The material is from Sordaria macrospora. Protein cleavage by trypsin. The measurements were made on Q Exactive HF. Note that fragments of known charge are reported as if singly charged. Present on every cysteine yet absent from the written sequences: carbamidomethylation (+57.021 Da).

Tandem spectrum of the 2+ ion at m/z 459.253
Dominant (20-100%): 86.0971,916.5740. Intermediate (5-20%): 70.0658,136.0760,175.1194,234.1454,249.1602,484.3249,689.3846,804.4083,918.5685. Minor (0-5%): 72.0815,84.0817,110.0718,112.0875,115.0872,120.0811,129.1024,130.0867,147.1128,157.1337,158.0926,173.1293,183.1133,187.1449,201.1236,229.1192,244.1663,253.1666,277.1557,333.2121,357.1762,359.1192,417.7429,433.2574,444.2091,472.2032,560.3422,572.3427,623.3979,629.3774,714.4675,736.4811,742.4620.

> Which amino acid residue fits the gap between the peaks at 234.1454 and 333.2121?
For a gap of 99.0667, the match is valine (V), with residue mass 99.0684.

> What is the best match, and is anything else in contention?
LDENLVSK
P(correct): 0.99
Alternative assignments: none close

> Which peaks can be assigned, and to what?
{"147.11": "y1 +K", "234.15": "y2 +S", "333.21": "y3 +V", "560.34": "y5 +NL", "689.38": "y6 +E", "804.41": "y7 +D", "229.12": "b2 +LD", "472.20": "b4 +EN", "129.10": "y1-H2O", "130.09": "y1-NH3", "201.12": "a2", "444.21": "a4", "357.18": "int(ENL)", "359.12": "int(DEN)", "72.08": "imm(V)", "84.08": "imm(K-NH3)", "86.10": "imm(L/I)"}

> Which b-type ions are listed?
b2 and b4.

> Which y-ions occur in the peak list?
y1, y2, y3, y5, y6 and y7.